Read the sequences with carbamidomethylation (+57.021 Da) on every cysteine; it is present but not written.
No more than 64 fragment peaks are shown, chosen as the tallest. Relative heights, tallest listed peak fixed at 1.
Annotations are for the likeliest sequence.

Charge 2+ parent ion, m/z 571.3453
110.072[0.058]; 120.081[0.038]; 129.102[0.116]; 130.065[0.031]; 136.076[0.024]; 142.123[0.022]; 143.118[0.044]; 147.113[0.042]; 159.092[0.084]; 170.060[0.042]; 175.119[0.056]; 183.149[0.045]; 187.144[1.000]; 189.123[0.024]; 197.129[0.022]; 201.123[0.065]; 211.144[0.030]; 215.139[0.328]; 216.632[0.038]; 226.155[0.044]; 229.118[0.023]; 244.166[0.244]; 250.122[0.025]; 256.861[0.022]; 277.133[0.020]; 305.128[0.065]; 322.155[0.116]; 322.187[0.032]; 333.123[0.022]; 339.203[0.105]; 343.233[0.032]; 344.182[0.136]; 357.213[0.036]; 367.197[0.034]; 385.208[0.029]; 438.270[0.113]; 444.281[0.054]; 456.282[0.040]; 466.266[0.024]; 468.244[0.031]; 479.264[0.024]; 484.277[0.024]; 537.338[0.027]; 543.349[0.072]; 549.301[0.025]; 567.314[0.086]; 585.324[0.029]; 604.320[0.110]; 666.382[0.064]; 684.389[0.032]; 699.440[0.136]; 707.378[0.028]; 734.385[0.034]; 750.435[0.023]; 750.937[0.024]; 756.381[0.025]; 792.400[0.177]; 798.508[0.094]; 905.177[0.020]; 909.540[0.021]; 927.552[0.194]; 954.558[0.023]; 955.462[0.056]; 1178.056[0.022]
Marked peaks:
* 147.113 = y1
* 244.166 = y2
* 343.233 = y3
* 444.281 = y4
* 543.349 = y5
* 699.440 = y7
* 798.508 = y8
* 927.552 = y9
* 215.139 = b2
* 344.182 = b3
* 129.102 = y1-H2O
* 226.155 = y2-H2O
* 909.540 = y9-H2O
* 197.129 = b2-H2O
* 187.144 = a2
* 201.123 = internal-VT
* 229.118 = internal-EV
* 357.213 = internal-GVVT
* 385.208 = internal-EVGV
Leading candidate: TIEVGVVTVPK - 99%
Molecular formula: C52H92N12O16; Monoisotopic mass: 1140.6754 Da; Intensity explained: 57%; Cleavages seen: 8 of 10; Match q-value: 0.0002; Protein match: 20s proteasome subunit (A0A0F7SJQ3); Residues: 212-222

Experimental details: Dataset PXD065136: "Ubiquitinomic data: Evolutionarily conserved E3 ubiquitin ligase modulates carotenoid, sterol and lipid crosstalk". The biological material was derived from Phaffia rhodozyma. The digesting enzyme was trypsin. Acquisition details: instrument Q Exactive HF-X, fragmentation HCD.